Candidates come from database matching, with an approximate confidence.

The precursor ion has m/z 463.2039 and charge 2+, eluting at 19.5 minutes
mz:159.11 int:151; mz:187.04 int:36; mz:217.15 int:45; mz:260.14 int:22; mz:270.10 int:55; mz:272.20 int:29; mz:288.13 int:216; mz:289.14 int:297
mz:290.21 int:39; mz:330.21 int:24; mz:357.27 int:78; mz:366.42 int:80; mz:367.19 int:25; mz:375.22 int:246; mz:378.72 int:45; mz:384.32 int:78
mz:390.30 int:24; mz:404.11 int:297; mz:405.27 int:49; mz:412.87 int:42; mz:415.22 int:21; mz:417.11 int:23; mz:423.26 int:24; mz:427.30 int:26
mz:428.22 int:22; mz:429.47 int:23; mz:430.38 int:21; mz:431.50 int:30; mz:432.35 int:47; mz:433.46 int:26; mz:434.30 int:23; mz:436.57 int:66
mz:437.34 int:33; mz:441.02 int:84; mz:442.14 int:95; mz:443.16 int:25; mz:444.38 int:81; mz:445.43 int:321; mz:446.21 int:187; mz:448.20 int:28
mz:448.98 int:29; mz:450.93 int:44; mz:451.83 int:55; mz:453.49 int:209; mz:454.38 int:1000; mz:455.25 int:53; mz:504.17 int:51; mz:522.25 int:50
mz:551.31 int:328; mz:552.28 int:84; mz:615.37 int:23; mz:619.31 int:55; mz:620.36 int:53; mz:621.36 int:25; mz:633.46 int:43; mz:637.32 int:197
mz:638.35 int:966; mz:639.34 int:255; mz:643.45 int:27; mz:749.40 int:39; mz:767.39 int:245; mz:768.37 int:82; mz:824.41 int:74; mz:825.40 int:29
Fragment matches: y2 289.14, y3 404.11, y4 551.31, y5 638.35, y6 767.39, y7 824.41, b2 159.11, b3 288.13, b4 375.22, b5 522.25, b6 637.32, y2-NH3 272.20, y6-H2O 749.40, b3-H2O 270.10, b4-H2O 357.27, b5-H2O 504.17, b6-H2O 619.31, a3 260.14, prec-H2O++ 454.38, y3 13C 405.27, y4 13C 552.28, y5 13C 639.34, y6 13C 768.37, y7 13C 825.40
Call: TGESFDNR - 99%
PTMs: none
Precursor error: -0.5 ppm
Intensity explained: 69%
Cleavages seen: 6 of 7
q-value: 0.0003
From protein: DNA-directed RNA polymerase subunit beta (rpoB, Q18CF1)
Location: 1035-1042
Neutral mass: 924.393 Da
Order not shown by the fragments: N7-R8

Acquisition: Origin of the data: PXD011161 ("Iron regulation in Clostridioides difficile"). Sample origin: Clostridioides difficile 050-P50-2011. Sample conditions: material: cells (cytoplasmic proteome); genotype: wild type; treatment: low iron; dose: 0.2 µM iron; time: exponential growth phase; medium: Clostridium difficile minimal medium (CDMM). Digestion: trypsin. These are CID spectra acquired on LTQ Orbitrap Elite. Expect fragment mass errors of up to 0.5 m/z.